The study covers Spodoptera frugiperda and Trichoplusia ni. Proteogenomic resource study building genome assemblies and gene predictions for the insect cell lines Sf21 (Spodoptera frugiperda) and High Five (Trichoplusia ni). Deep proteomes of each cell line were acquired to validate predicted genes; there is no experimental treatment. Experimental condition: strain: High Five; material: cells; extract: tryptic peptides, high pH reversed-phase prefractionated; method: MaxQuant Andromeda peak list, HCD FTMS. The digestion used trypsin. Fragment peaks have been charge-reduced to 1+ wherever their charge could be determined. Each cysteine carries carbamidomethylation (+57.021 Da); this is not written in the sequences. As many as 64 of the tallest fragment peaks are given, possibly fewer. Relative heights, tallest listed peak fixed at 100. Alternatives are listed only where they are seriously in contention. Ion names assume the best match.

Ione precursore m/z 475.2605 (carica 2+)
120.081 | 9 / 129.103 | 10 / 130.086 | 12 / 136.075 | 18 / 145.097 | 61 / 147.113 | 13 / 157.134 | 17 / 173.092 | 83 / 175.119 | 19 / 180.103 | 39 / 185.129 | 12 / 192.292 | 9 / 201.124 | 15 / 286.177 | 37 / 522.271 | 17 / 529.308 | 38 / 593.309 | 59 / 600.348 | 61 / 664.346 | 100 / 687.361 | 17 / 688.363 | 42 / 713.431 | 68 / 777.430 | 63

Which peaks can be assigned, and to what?
y1 (175.119) | y4 (522.271) | y5 (593.309) | y6 (664.346) | y7 (777.430) | b2 (173.092) | b3 (286.177) | y5-64 (529.308) | y6-64 (600.348) | y7-64 (713.431) | a2 (145.097) | internal AL-28 (157.134) | internal AL (185.129) | internal LS (201.124)

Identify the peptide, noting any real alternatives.
1. TALAAM(ox)LSR - 0.99

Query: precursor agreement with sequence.
We calculate m/z 475.2604, so the error is +0.2 ppm.